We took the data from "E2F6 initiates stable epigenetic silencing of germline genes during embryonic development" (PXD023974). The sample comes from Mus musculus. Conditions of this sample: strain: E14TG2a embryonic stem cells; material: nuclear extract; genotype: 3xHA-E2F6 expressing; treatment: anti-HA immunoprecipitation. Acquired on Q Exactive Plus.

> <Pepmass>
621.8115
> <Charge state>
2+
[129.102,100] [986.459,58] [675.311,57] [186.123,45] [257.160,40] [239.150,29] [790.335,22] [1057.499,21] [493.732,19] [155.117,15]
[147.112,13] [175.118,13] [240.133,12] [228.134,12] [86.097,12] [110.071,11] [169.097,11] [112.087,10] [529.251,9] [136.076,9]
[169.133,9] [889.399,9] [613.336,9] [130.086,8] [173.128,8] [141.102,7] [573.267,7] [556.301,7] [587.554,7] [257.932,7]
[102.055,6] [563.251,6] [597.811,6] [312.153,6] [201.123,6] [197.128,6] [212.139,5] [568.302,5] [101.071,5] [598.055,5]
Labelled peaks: 147.112 -> y1 +K; 675.311 -> y6; 790.335 -> y7 +D; 889.399 -> y8 +V; 986.459 -> y9 +P; 493.732 -> y9++; 1057.499 -> y10 +A; 529.251 -> y10++; 186.123 -> b2 +GK; 257.160 -> b3 +A; 568.302 -> b6 +PVD; 129.102 -> y1-H2O; 130.086 -> y1-NH3; 201.123 -> y2-NH3; 169.097 -> b2-NH3; 239.150 -> b3-H2O; 240.133 -> b3-NH3; 169.133 -> int(PV-CO); 197.128 -> int(PV); 312.153 -> int(PVD); 102.055 -> immonium E
Potential peptides: {"GKAPVDPEC[Carbamidomethyl]AAK": "confident"}
Monoisotopic mass: 1241.6074 Da | Precursor mass error: +0.8 ppm | Share of listed intensity explained: 75% | Bonds covered: 6 of 11 | Source protein: Poly [ADP-ribose] polymerase 2 (Parp2, O88554) | Location: 70-81 | Protein's organism: Mus musculus | Neutral mass: 1241.608 Da | Order not shown by the fragments: G1-K2, P7-A11